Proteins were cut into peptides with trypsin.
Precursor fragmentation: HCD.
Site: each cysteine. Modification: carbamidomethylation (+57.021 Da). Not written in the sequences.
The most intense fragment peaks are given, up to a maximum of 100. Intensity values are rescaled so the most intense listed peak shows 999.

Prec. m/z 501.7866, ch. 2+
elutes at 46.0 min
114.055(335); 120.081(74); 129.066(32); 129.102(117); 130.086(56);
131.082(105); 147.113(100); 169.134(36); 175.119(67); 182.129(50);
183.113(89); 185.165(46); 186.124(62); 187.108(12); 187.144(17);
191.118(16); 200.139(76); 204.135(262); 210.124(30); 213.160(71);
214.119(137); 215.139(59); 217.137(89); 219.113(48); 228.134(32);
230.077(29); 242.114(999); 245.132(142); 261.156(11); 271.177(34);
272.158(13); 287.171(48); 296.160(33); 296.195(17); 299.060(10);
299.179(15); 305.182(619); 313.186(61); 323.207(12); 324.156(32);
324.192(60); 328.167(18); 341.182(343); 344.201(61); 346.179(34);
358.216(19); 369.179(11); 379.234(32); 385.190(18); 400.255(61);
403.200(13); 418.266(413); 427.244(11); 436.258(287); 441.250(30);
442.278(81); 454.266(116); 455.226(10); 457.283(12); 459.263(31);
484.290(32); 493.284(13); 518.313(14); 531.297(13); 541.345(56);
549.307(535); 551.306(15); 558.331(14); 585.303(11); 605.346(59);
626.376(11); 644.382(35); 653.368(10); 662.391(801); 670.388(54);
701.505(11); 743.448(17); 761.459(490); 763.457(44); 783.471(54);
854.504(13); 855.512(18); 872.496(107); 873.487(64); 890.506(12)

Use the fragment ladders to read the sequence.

The precursor m/z of 501.7866 at charge 2+ translates to a neutral mass of 1001.559 Da.

The y series is read from the C-terminus and starts from water plus a proton (19.018):
y1 147.113: +128.095 = K
y2 204.135: +57.022 = G
y3 305.182: +101.047 = T
y4 418.266: +113.084 = L/I
y5 549.307: +131.041 = M
y6 662.391: +113.084 = L/I
y7 761.459: +99.068 = V
Delta mass, final y ion to intact peptide (MH+): 241.11 = a gap (residues unknown)

b-ion series, N-terminus onward, starting at 1.007 (a proton):
b1 114.055: +113.048 = A with the terminal +42.01
b2 242.114: +128.059 = Q
b3 341.182: +99.068 = V
b4 454.266: +113.084 = L/I
b5 585.303: +131.037 = M

The match is (+42.01)-AQVLMLTGK (calculated mass 1001.558 Da). The masses do not tell L from I, so that choice is not read from the ladders.

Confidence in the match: 99%
Peak labels:
m/z 114.055: b1
m/z 129.102: y1-H2O
m/z 130.086: y1-NH3
m/z 147.113: y1
m/z 185.165: int(VL-CO)
m/z 186.124: y2-H2O
m/z 187.108: y2-NH3
m/z 187.144: int(LT-CO)
m/z 200.139: int(QV-CO)
m/z 204.135: y2
m/z 213.160: int(VL)
m/z 214.119: a2
m/z 215.139: int(LT)
m/z 217.137: int(LM-CO)
m/z 228.134: int(QV)
m/z 242.114: b2
m/z 245.132: int(LM)
m/z 272.158: int(LTG)
m/z 287.171: y3-H2O
m/z 305.182: y3
m/z 313.186: a3
m/z 324.156: b3-NH3
m/z 328.167: int(MLT-H2O)
m/z 341.182: b3
m/z 344.201: int(VLM)
m/z 346.179: int(MLT)
m/z 358.216: int(LML)
m/z 400.255: y4-H2O
m/z 403.200: int(MLTG)
m/z 418.266: y4
m/z 436.258: b4-H2O
m/z 454.266: b4
m/z 457.283: int(VLML)
m/z 459.263: int(LMLT)
m/z 531.297: y5-H2O
m/z 549.307: y5
m/z 585.303: b5
m/z 644.382: y6-H2O
m/z 662.391: y6
m/z 743.448: y7-H2O
m/z 761.459: y7
m/z 872.496: y8-NH3